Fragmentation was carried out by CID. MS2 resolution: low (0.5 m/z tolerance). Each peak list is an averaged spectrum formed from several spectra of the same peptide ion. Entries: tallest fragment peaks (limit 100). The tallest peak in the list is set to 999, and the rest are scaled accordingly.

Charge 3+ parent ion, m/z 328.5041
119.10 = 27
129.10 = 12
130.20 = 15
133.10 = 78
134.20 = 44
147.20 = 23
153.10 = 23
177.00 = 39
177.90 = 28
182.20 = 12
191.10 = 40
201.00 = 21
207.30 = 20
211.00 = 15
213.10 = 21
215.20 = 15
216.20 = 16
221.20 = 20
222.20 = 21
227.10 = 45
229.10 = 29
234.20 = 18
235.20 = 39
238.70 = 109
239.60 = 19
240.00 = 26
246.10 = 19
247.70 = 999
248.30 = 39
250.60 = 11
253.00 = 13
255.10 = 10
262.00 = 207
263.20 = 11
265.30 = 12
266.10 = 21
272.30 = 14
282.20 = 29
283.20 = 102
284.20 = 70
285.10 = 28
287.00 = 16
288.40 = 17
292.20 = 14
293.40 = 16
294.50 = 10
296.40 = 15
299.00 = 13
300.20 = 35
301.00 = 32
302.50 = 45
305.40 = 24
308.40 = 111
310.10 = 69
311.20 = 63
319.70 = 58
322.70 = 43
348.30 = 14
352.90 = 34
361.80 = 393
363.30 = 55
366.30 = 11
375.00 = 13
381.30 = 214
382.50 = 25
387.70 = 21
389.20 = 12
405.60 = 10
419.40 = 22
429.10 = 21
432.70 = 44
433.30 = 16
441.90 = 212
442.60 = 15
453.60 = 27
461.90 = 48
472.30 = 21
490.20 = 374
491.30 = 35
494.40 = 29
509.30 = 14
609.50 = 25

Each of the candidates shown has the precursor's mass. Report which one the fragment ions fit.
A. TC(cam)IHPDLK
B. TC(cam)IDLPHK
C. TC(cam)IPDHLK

B, peptide TC(cam)IDLPHK.

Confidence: confident
Assignments:
147.20 → y1
247.70 → y4^2
262.00 → b2
361.80 → y6^2
381.30 → y3
441.90 → y7^2
490.20 → b4
491.30 → b4 isotope
494.40 → y4